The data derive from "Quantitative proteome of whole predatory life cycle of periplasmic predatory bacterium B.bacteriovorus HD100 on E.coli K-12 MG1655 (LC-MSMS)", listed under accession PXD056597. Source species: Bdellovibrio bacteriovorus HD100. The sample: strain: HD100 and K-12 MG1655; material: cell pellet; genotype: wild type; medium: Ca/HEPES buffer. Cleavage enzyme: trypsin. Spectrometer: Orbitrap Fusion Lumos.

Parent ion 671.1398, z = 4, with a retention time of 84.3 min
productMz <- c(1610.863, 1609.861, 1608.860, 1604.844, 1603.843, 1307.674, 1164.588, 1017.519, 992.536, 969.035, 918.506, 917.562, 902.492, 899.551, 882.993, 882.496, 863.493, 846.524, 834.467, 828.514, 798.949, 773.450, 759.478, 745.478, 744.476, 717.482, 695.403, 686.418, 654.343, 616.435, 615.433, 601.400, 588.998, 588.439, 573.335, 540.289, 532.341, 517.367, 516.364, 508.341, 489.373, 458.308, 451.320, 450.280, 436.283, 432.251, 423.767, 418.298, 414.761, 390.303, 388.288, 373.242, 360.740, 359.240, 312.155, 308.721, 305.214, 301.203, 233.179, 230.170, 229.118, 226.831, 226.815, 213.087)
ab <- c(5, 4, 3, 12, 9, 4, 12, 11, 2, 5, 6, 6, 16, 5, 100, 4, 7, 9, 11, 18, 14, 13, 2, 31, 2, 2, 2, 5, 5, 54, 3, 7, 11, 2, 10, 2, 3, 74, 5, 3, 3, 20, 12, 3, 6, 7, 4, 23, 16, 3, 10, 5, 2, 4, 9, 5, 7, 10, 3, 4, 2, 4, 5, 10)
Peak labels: 359.240 y(3), 458.308 y(4), 573.335 y(5), 686.418 y(6), 773.450 y(7), 902.492 y(8), 1017.519 y(9), 1164.588 y(10), 798.949 y(11)++, 834.467 y(12)++, 882.993 y(13)++, 588.998 y(13)+++, 918.506 y(14)++, 969.035 y(15)++, 418.298 b(1), 517.367 b(2), 616.435 b(3), 745.478 b(4), 846.524 b(5), 917.562 b(6), 759.478 b(9)++, 828.514 b(5)-H2O, 899.551 b(6)-H2O, 390.303 a(1), 489.373 a(2), 588.439 a(3), 717.482 a(4), 229.118 internal VE, 601.400 internal PAK[TMTpro], 695.403 internal K[TMTpro]FD, 863.493 internal PAK[TMTpro]FD, 992.536 internal PAK[TMTpro]FDE, 305.214 cleaved tag
Matches: {"[TMTpro]-LVVETAPAK[TMTpro]FDESIDVALR": "99%"}
Molecular formula: C109[13C]14H203N25[15N]4O36
Calculated monoisotopic mass: 2680.5297 Da
Explained intensity: 73%
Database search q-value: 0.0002
Taxon: Bdellovibrio bacteriovorus
Neutral mass: 2680.530 Da
Residues the ladder does not order: A17-R19